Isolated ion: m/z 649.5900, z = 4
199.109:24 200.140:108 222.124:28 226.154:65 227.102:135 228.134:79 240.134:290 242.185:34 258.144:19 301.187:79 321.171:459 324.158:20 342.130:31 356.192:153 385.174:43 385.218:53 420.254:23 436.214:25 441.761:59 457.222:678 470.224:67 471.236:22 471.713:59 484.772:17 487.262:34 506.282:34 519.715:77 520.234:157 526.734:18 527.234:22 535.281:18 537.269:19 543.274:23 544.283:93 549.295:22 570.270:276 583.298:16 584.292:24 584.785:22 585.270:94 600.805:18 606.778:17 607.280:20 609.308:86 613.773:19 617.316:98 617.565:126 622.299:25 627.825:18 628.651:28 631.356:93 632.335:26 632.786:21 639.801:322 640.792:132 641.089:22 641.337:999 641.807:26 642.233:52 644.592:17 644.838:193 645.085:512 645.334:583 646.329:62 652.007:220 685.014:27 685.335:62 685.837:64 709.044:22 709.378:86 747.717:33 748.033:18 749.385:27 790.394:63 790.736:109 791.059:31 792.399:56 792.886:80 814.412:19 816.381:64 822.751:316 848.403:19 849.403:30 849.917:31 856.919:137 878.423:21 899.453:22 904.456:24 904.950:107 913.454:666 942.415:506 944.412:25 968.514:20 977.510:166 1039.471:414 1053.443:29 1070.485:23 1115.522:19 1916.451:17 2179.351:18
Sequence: KPEDIKKEEKDQDELKPGPTNR isolated at M+1 - good
Modifications: none
Elemental formula: C110H184N32O40
Bond coverage: 15 of 21
Species: Homo sapiens
Precursor neutral mass: 2594.331 Da (M+1 peak)
Marked peaks:
  641.337 y6
  457.222 y12^3+
  913.454 b15^2+
  645.334 p-NH3^4+ isotope
  645.085 p-NH3^4+
  321.171 y6^2+
  822.751 y21^3+
  240.134 int(KE-H2O)
  652.007 b16^3+
  644.838 p-H2O^4+
  977.510 b16^2+
  856.919 b14^2+
  227.102 b4-NH3^2+
  617.565 y21^4+ isotope
  904.950 b15-NH3^2+
  617.316 y21^4+
  544.283 y5
  709.378 y18^3+ isotope
  609.308 b15^3+
  470.224 b4
  226.154 b2
  685.837 y12^2+ isotope
  790.394 y20^3+
  685.335 y12^2+
  441.761 y8^2+
  792.399 b13^2+
  385.218 y7^2+
  506.282 y9^2+
  487.262 y4
  242.185 int(IK)
  342.130 int(PED)
  628.651 y16^3+
  749.385 y13^2+
  199.109 int(PT)
  904.456 b15-H2O^2+
  420.254 b7^2+
  549.295 b9^2+
  709.044 y18^3+
  878.423 y15^2+
  968.514 b16-H2O^2+
  848.403 b14-NH3^2+
  258.144 int(KE)
  627.825 y11^2+
  484.772 b8^2+

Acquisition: Sample organism: Homo sapiens. Recorded for this sample: material: glioblastoma cell line cells. Fragmentation type: HCD.